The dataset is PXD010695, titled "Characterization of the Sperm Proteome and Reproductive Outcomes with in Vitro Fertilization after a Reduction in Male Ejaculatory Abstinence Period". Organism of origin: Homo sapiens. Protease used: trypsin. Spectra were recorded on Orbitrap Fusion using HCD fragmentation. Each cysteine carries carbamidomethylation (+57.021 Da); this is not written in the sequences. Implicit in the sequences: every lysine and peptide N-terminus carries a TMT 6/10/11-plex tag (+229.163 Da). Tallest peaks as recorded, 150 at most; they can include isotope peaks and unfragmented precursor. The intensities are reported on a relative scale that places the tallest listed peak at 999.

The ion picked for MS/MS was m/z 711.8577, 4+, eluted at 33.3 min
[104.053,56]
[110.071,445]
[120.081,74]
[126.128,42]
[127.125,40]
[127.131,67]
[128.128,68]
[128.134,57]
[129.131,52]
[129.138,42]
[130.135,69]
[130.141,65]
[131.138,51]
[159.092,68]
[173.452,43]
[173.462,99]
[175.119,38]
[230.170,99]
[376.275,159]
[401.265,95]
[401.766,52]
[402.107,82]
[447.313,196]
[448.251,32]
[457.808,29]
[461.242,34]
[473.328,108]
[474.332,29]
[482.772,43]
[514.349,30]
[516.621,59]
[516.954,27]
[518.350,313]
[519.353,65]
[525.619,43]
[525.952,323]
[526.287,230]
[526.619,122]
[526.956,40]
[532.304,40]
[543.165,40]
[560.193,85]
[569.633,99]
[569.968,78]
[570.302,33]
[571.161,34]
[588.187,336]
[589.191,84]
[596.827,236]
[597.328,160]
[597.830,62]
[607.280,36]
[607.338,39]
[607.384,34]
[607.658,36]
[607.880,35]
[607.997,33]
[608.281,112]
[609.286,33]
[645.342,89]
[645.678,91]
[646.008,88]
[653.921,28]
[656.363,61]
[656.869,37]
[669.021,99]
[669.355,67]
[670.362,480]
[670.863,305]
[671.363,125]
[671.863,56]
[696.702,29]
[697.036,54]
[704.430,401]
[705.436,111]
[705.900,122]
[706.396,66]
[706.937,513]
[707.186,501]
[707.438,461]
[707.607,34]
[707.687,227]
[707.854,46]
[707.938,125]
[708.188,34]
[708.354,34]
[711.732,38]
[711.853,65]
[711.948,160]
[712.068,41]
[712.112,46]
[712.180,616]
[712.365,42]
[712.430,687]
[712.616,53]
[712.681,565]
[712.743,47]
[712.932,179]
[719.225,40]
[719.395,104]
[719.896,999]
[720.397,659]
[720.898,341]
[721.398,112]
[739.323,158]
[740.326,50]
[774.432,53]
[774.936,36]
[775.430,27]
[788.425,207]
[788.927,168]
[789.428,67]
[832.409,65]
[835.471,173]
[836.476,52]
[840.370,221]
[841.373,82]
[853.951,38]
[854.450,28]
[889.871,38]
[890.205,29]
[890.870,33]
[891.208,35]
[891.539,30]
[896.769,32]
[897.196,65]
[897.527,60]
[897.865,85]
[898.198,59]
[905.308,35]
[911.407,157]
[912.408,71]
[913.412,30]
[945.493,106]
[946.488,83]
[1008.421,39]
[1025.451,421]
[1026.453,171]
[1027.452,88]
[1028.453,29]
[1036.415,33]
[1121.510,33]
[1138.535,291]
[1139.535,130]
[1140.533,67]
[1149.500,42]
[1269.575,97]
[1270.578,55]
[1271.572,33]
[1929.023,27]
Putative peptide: MMDKVEFVHMLNATMCATTR (prob. 0.99)
Calculated mass: 2843.4030 Da
Precursor error: -0.5 ppm
Backbone bonds with an ion: 15 of 19
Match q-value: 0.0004
Taxon: Homo sapiens
Precursor neutral mass: 2843.402 Da
Fragment ions: y1 = 175.119, y4 = 448.251, y5 = 608.281, y6 = 739.323, y7 = 840.370, y8 = 911.407, y9 = 1025.451, y10 = 1138.535, y11 = 1269.575, b3 = 607.280, b4++ = 482.772, b5++ = 532.304, b6++ = 596.827, b7++ = 670.362, b8++ = 719.896, b9++ = 788.425, b9+++ = 525.952, b10++ = 853.951, b10+++ = 569.633, b12+++ = 645.342, b13+++ = 669.021, y9-NH3 = 1008.421, y10-NH3 = 1121.510, prec-NH3++++ = 707.607, immonium M = 104.053, immonium H = 110.071, immonium F = 120.081, whole tag = 230.170, reporter ion = 126.128, reporter ion = 127.125, reporter ion = 127.131, reporter ion = 128.128, reporter ion = 128.134, reporter ion = 129.131, reporter ion = 129.138, reporter ion = 130.135, reporter ion = 130.141, reporter ion = 131.138, b9+++ isotope = 526.287, b9+++ 2nd isotope = 526.619, b9+++ 3rd isotope = 526.956, b10+++ isotope = 569.968, b10+++ 2nd isotope = 570.302, b6++ isotope = 597.328, b6++ 2nd isotope = 597.830, y5 isotope = 609.286, b12+++ isotope = 645.678, b12+++ 2nd isotope = 646.008, b13+++ isotope = 669.355, b7++ isotope = 670.863, b7++ 2nd isotope = 671.363, b7++ 3rd isotope = 671.863, prec-NH3++++ isotope = 707.854, b8++ isotope = 720.397, b8++ 2nd isotope = 720.898, b8++ 3rd isotope = 721.398, y6 isotope = 740.326, b9++ isotope = 788.927, b9++ 2nd isotope = 789.428, y7 isotope = 841.373, b10++ isotope = 854.450, y8 isotope = 912.408, y8 2nd isotope = 913.412, y9 isotope = 1026.453, y9 2nd isotope = 1027.452, y9 3rd isotope = 1028.453, y10 isotope = 1139.535, y10 2nd isotope = 1140.533, y11 isotope = 1270.578, y11 2nd isotope = 1271.572